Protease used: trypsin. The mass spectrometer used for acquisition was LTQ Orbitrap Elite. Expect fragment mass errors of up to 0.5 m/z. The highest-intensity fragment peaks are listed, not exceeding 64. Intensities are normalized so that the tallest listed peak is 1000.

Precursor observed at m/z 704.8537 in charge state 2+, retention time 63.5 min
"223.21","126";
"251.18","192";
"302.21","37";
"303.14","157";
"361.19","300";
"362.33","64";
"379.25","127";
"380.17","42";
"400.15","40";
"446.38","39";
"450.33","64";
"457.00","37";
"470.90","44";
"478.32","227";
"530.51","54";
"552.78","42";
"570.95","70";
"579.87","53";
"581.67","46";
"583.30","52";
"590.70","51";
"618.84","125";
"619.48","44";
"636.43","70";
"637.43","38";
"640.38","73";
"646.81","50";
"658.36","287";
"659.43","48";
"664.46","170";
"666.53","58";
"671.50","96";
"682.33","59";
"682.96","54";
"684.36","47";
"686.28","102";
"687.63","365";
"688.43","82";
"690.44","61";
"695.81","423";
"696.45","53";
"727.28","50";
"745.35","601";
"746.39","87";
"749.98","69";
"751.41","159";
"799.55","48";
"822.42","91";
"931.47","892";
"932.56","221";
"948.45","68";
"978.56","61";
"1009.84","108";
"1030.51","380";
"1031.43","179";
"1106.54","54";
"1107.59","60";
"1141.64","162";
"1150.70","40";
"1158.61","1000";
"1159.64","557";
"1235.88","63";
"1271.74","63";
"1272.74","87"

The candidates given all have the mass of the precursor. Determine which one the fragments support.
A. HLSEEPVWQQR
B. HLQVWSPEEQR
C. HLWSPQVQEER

B, peptide HLQVWSPEEQR. b and y ion matches: 8 for A, 15 for B and 6 for C.

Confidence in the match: almost certain
Fragment annotation: a2 = 223.21, b2 = 251.18, y2 = 303.14, b3-H2O = 361.19, b3 = 379.25, b3 isotope = 380.17, a4 = 450.33, b4 = 478.32, y9^2 = 579.87, y5-H2O = 640.38, y5 = 658.36, y5 isotope = 659.43, b5 = 664.46, parent-H2O^2 = 695.81, y6-H2O = 727.28, y6 = 745.35, y6 isotope = 746.39, b6 = 751.41, y7 = 931.47, y7 isotope = 932.56, y8 = 1030.51, y8 isotope = 1031.43, b9 = 1106.54, y9-NH3 = 1141.64, y9 = 1158.61, y9 isotope = 1159.64, y10 = 1271.74